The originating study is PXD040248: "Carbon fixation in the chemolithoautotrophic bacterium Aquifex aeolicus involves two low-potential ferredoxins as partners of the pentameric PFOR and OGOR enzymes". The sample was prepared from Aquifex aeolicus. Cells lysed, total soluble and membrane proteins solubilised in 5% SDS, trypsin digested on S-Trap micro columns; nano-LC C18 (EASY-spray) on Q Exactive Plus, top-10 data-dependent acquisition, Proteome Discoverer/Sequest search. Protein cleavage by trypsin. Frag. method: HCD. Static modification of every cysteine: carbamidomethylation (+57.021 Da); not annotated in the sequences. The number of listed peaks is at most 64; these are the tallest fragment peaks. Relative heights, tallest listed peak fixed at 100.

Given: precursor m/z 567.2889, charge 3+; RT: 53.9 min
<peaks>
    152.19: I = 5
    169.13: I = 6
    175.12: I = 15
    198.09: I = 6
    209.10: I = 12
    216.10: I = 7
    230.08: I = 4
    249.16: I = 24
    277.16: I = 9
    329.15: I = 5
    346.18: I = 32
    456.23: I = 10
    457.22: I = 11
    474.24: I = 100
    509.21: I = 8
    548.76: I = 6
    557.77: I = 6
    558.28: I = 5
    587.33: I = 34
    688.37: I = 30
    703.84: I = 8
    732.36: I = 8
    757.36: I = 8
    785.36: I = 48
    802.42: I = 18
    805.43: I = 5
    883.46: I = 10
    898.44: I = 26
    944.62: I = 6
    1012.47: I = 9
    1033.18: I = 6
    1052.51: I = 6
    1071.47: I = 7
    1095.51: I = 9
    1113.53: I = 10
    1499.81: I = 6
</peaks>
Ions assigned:
y1	175.12
y3	346.18
y4	474.24
y5	587.33
y6	688.37
y7	802.42
b2	277.16
b7	785.36
b8	898.44
b10	1113.53
y4-H2O	456.23
y4-NH3	457.22
y13-NH3 2+	703.84
b10-H2O	1095.51
a2	249.16
a7	757.36
int(NT-H2O)	198.09
int(AH)	209.10
int(NT)	216.10
Peptide: YLAHNGEINTIQGNR [confident]
Elemental formula: C72H114N24O24
Calculated mass: 1698.8438 Da
Mass error: +0.6 ppm
Backbone bonds with an ion: 8 of 14
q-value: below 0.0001
Protein match: Glutamate synthase [NADPH] large chain (gltB, O67512)
Taxon: Aquifex aeolicus
Residues the ladder does not order: Y1-L2, A3-E7, G13-N14